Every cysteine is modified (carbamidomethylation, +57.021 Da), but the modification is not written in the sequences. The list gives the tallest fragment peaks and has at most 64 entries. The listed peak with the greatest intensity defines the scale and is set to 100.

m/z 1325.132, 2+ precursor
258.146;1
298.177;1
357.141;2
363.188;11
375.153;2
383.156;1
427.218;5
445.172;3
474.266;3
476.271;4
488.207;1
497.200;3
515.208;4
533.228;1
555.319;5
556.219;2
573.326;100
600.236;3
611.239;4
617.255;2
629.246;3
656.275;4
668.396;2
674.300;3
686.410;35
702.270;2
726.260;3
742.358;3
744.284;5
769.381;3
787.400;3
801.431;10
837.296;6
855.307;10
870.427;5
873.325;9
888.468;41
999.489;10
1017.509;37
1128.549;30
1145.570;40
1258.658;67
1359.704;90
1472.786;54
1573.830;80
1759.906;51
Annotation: 258.146 is y2-H2O, 298.177 is int PLS, 357.141 is b4-H2O, 363.188 is y3, 375.153 is b4, 427.218 is int PLSE, 445.172 is int SNNE, 476.271 is y4, 515.208 is b6-H2O, 533.228 is b6, 555.319 is y5-H2O, 573.326 is y5, 629.246 is b7-H2O, 668.396 is y6-H2O, 686.410 is y6, 744.284 is b8-NH3, 801.431 is y7, 873.325 is b9-NH3, 888.468 is y8, 999.489 is y9-H2O, 1017.509 is y9, 1128.549 is y10-NH3, 1145.570 is y10, 1258.658 is y11, 1359.704 is y12, 1472.786 is y13, 1573.830 is y14, 1759.906 is y15
Interpretation: GSETASNNEWTLTLQESDLPLSEK
Certainty: 0.99
Mods: none
Intensity explained: 92%
Cleavages seen: 15 of 23
Taxon: Toxoplasma gondii
Residues whose order the peaks leave open: G1-T4, A5-S6, N7-E9, S22-K24

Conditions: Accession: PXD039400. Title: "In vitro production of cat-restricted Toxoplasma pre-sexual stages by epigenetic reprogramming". Species in the dataset: Homo sapiens and Toxoplasma gondii RH. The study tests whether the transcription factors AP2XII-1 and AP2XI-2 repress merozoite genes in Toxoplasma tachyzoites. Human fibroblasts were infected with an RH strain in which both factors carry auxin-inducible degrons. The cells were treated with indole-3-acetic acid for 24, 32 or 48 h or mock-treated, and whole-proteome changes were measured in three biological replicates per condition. Recorded for this sample: strain: RH AP2XII-1 mAID / AP2XI-2 mAID; material: infected human foreskin fibroblast cells; genotype: AP2XII-1 and AP2XI-2 conditional double knockdown (auxin-inducible degron); treatment: indole-3-acetic acid (AP2 depletion); time: 48 h; medium: DMEM with 10% fetal bovine serum. Protein digestion was performed with trypsin. Measurements were performed with Q Exactive HF as the instrument.